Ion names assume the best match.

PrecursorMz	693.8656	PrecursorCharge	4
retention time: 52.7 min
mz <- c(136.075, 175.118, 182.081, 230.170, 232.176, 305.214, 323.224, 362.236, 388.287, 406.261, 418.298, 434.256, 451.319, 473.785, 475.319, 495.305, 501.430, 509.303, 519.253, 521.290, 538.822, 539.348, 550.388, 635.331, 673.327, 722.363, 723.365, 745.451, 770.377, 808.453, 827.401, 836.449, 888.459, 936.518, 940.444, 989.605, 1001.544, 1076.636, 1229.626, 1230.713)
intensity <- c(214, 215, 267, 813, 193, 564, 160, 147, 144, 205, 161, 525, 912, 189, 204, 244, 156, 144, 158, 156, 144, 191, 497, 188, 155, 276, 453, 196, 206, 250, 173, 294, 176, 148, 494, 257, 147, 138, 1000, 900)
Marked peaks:
y1 +R 175.118
y7 673.327
y8 +P 770.377
y9 +G 827.401
y10 +P(+15.99) 940.444
y11 2+ +P 519.253
b1 +(+304.21)-G 362.236
b2 +L 475.319
b5 2+ +P(+15.99)GK(+304.21) 539.348
cleaved tag 305.214
Suggested sequence: (+304.21)-GLP(+15.99)GK(+304.21)DGETGAAGPP(+15.99)GPSGPAGER - tentative
Precursor neutral mass: 2771.433 Da

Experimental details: Organism of origin: Mus musculus. Conditions of this sample: material: chondrocytes; extract: total protein (unenriched); fraction: 02. Proteins were proteolysed with trypsin. These spectra were measured on Orbitrap Fusion Lumos.